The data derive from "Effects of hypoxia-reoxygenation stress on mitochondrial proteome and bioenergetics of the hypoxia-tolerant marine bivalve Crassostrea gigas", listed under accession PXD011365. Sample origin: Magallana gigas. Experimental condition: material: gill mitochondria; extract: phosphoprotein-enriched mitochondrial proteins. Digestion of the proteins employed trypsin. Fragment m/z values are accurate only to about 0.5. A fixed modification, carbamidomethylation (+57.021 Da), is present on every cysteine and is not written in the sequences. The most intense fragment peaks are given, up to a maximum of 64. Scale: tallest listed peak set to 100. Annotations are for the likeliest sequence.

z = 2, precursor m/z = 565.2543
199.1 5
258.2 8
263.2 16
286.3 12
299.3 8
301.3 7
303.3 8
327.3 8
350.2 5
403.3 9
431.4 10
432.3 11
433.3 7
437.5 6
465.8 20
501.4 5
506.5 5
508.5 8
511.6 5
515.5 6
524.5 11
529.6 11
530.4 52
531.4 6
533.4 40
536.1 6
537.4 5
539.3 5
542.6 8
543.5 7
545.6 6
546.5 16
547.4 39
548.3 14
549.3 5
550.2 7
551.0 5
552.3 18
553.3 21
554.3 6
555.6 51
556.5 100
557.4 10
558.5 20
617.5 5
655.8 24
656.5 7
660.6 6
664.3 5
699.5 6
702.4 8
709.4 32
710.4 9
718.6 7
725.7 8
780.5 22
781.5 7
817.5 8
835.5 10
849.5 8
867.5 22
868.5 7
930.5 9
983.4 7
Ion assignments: 263.2 -> b2, 286.3 -> y3-NH3, 303.3 -> y3, 350.2 -> b3, 403.3 -> b4-H2O, 431.4 -> y4, 550.2 -> b5-H2O, 556.5 -> p-H2O++, 699.5 -> b6, 709.4 -> y6, 710.4 -> y6 isotope, 780.5 -> y7, 781.5 -> y7 isotope, 849.5 -> y8-H2O, 867.5 -> y8, 868.5 -> y8 isotope, 983.4 -> b9
First choice: M[Oxidation]DSAFMQGVK
Confidence in the match: 99%
Mods: oxidation on M1; Share of listed intensity explained: 33%; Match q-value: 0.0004; Order not fixed by the main ion series: M1-D2, F5-M6, G8-V9